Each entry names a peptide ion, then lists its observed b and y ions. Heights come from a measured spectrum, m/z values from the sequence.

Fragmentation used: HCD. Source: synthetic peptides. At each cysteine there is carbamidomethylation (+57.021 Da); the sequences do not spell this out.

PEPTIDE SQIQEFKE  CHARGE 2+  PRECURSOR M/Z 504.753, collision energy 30
- 216.0979/100 "b2"
- 793.4091/67 "y6"
- 680.3250/28 "y5"
- 276.1554/24 "y2"
- 148.0604/21 "y1"
- 423.2238/20 "y3"
- 552.2664/17 "y4"
- 329.1819/10 "b3"
- 397.2082/5 "y6(2+)"
- 586.2831/4 "b5"
- 461.2375/3 "y7(2+)"
- 457.2405/2 "b4"

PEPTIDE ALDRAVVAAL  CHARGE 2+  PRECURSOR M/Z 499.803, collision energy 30
- 796.4676/100 "b8"
- 725.4304/61 "b7"
- 132.1019/58 "y1"
- 867.5047/58 "b9"
- 203.1390/53 "y2"
- 626.3621/32 "b6"
- 363.2189/12 "b7(2+)"
- 398.7374/12 "b8(2+)"
- 274.1761/6 "y3"
- 814.4781/6 "y8"
- 313.6847/5 "b6(2+)"
- 185.1284/4 "b2"
- 456.2565/4 "b4"
- 527.2936/4 "b5"
- 373.2445/2 "y4"
- 434.2560/1 "b9(2+)"

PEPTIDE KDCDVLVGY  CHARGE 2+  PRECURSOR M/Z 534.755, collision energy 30
- 239.1026/100 "y2"
- 182.0812/65 "y1"
- 731.3392/60 "b6"
- 830.4077/55 "b7"
- 618.2552/26 "b5"
- 887.4291/15 "b8"
- 338.1711/12 "y3"
- 519.1868/7 "b4"
- 244.1292/2 "b2"
- 366.1733/2 "b6(2+)"
- 404.1598/2 "b3"
- 451.2551/2 "y4"
- 309.6312/1 "b5(2+)"
- 415.7075/1 "b7(2+)"

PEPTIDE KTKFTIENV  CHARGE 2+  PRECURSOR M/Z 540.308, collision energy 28
- 848.4876/100 "b7"
- 232.1292/61 "y2"
- 719.4450/43 "b6"
- 481.7689/37 "b8(2+)"
- 962.5306/29 "b8"
- 951.5146/28 "y8"
- 118.0863/22 "y1"
- 850.4669/17 "y7"
- 606.3610/16 "b5"
- 230.1499/14 "b2"
- 358.2449/14 "b3"
- 424.7475/14 "b7(2+)"
- 474.2558/14 "y4"
- 361.1718/13 "y3"
- 505.3133/12 "b4"
- 575.3035/7 "y5"

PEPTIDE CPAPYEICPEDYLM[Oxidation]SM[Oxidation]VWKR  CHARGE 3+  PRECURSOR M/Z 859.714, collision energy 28
- 329.1278/100 "b3"
- 1125.0074/52 "y17(2+)"
- 873.8860/19 "y13(2+)"
- 258.0907/17 "b2"
- 793.8707/17 "y12(2+)"
- 991.4012/17 "b8"
- 831.3705/14 "b7"
- 930.4281/13 "y14(2+)"
- 969.4645/13 "y7"
- 175.1190/10 "y1"
- 1160.5260/10 "y18(2+)"
- 822.4291/9 "y6"
- 489.2932/8 "y3"
- 623.3096/8 "y9(2+)"
- 994.9494/8 "y15(2+)"
- 718.2865/7 "b6"
- 1076.4811/6 "y16(2+)"
- 1082.5486/6 "y8"
- 1332.5236/5 "b11"
- 1586.7341/5 "y12"
- 303.2139/3 "y2"
- 411.7182/3 "y6(2+)"
- 541.7779/3 "y8(2+)"
- 588.3616/3 "y4"
- 1245.6118/3 "y9"
- 485.2359/2 "y7(2+)"
- 589.2439/2 "b5"
- 735.3970/2 "y5"

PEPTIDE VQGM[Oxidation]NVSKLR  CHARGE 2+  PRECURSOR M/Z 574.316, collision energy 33
- 920.4982/100 "y8"
- 524.7820/51 "y9(2+)"
- 228.1343/49 "b2"
- 460.7527/37 "y8(2+)"
- 503.3300/34 "y4"
- 175.1190/24 "y1"
- 716.4413/19 "y6"
- 285.1557/11 "b3"
- 288.2030/9 "y2"
- 602.3984/9 "y5"
- 416.2980/7 "y3"

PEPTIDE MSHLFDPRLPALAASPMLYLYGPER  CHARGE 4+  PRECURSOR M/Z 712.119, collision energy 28
- 621.2991/100 "y5"
- 458.2358/75 "y4"
- 918.4684/53 "b17(2+)"
- 897.4465/40 "y7"
- 731.3181/38 "b6"
- 734.3832/37 "y6"
- 804.4218/35 "b15(2+)"
- 975.0104/31 "b18(2+)"
- 401.2143/17 "y3"
- 760.9058/17 "b14(2+)"
- 725.3872/15 "b13(2+)"
- 689.8687/12 "b12(2+)"
- 1010.5306/12 "y8"
- 1056.5421/12 "b19(2+)"
- 469.2228/10 "b4"
- 175.1190/9 "y1"
- 852.9481/9 "b16(2+)"
- 356.1387/7 "b3"
- 619.8156/6 "y10(2+)"
- 1238.6238/6 "y10"
- 1141.5710/5 "y9"
- 1607.8363/5 "b15"
- 367.6952/4 "y6(2+)"
- 633.3266/4 "b11(2+)"
- 905.4756/4 "y24(3+)"
- 311.1532/3 "y5(2+)"
- 536.6169/3 "b15(3+)"
- 616.2912/3 "b5"
- 1113.0841/3 "b20(2+)"
- 449.2269/2 "y7(2+)"
- 571.2892/2 "y9(2+)"
- 650.3427/2 "b18(3+)"
- 663.3315/2 "y11(2+)"
- 742.3918/2 "b20(3+)"
- 1520.8042/2 "b14"

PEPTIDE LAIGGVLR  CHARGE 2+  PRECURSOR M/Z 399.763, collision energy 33
- 501.3144/100 "y5"
- 614.3984/67 "y6"
- 685.4355/37 "y7"
- 185.1284/25 "b2"
- 175.1190/18 "y1"
- 444.2929/12 "y4"
- 288.2030/2 "y2"
- 307.7029/2 "y6(2+)"
- 387.2714/1 "y3"

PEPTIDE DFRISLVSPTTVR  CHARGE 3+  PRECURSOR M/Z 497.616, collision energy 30
- 573.3355/100 "y5"
- 732.4039/86 "b6"
- 660.3675/79 "y6"
- 287.1714/73 "y5(2+)"
- 831.4723/41 "b7"
- 476.2827/35 "y4"
- 619.3198/22 "b5"
- 330.6874/19 "y6(2+)"
- 375.2350/15 "y3"
- 918.5043/15 "b8"
- 759.4359/9 "y7"
- 175.1190/7 "y1"
- 459.7558/7 "b8(2+)"
- 366.7056/4 "b6(2+)"
- 274.1874/3 "y2"
- 310.1635/3 "b5(2+)"
- 419.2037/3 "b3"
- 532.2878/3 "b4"
- 416.2398/2 "b7(2+)"
- 238.6450/1 "y4(2+)"
- 614.8723/1 "y11(2+)"
- 872.5200/1 "y8"

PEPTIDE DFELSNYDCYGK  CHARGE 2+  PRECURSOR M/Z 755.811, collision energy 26
- 1006.3935/100 "y8"
- 392.1452/72 "b3"
- 263.1026/53 "b2"
- 1119.4775/46 "y9"
- 919.3615/32 "y7"
- 642.2552/21 "y5"
- 805.3185/18 "y6"
- 1248.5201/16 "y10"
- 505.2293/13 "b4"
- 204.1343/12 "y2"
- 527.2283/11 "y4"
- 367.1976/9 "y3"
- 592.2613/4 "b5"
- 560.2424/3 "y9(2+)"
- 624.7637/3 "y10(2+)"
- 147.1128/1 "y1"
- 869.3676/1 "b7"

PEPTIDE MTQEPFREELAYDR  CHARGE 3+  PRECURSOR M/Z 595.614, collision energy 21
- 776.8732/100 "y12(2+)"
- 648.3226/81 "y10(2+)"
- 827.3970/58 "y13(2+)"
- 712.8439/47 "y11(2+)"
- 233.0954/25 "b2"
- 490.1966/14 "b4"
- 524.2463/11 "y4"
- 574.7557/8 "b9(2+)"
- 453.2092/7 "y3"
- 637.3304/7 "y5"
- 631.2977/6 "b10(2+)"
- 361.1540/5 "b3"
- 526.2620/3 "y8(2+)"
- 599.7962/3 "y9(2+)"
- 666.8163/3 "b11(2+)"
- 175.1190/2 "y1"
- 445.7131/2 "b7(2+)"
- 510.2344/2 "b8(2+)"
- 319.1689/1 "y5(2+)"
- 766.3730/1 "y6"
- 895.4156/1 "y7"

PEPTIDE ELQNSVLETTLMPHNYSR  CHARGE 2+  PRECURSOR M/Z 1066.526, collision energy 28
- 773.3689/100 "y6"
- 904.4094/29 "y7"
- 1348.6315/29 "y11"
- 1461.7155/26 "y12"
- 1219.5889/17 "y10"
- 1118.5411/14 "y9"
- 425.2143/9 "y3"
- 572.2675/9 "b5"
- 671.3359/9 "b6"
- 1017.4935/9 "y8"
- 539.2573/3 "y4"
- 881.4330/3 "y15(2+)"
- 1228.6420/3 "b11"